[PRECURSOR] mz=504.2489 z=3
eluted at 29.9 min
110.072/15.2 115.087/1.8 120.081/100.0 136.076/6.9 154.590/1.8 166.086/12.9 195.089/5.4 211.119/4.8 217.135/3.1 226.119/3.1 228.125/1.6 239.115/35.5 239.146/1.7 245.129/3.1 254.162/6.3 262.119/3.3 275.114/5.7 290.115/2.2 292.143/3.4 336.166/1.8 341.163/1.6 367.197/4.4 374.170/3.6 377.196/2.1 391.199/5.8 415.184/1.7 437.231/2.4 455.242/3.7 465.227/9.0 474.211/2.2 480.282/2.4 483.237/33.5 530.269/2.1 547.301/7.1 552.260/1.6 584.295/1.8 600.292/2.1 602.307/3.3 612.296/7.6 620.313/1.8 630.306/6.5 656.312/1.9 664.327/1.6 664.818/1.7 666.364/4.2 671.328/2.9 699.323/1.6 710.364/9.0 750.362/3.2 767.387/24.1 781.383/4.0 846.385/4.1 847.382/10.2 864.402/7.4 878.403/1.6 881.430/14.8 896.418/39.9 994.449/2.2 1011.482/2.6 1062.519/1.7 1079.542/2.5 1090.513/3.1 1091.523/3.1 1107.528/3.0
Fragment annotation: y1+ (166.086); y3+ (391.199); y4+ (547.301); y5+ (710.364); y6+ (767.387); y7+ (881.430); b2+ (239.115); b3+ (336.166); b4+ (483.237); b5+ (630.306); y3-NH3+ (374.170); y4-NH3+ (530.269); y6-NH3+ (750.362); y7-NH3+ (864.402); b4-H2O+ (465.227); b5-H2O+ (612.296); b8-NH3++ (474.211); b9-NH3++ (552.260); b10-H2O++ (600.292); b11-H2O++ (664.327); b11-NH3++ (664.818); a2+ (211.119); a4+ (455.242); a5+ (602.307); int PF-CO (217.135); int PQ (226.119); int PF (245.129); int RP (254.162); int FN (262.119); int GYR (377.196); imm(H) (110.072); imm(F) (120.081); imm(Y) (136.076)
Shortlist:
1. HTPFFNGYRPQF - very strong, 99%
Formula: C73H95N19O17; Calculated mass: 1509.7153 Da; Intensity explained: 73%; Backbone bonds with an ion: 9 of 11; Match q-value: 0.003; Observed mass: 1509.725 Da; Specificity: one end was not made by the enzyme; Order not shown by the fragments: H1-T2, P10-Q11

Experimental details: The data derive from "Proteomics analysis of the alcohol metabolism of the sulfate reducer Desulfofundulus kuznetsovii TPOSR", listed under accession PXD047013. The sample was obtained from Desulfofundulus sp. TPOSR. Protease: trypsin. These are HCD spectra acquired on Orbitrap Exploris 480.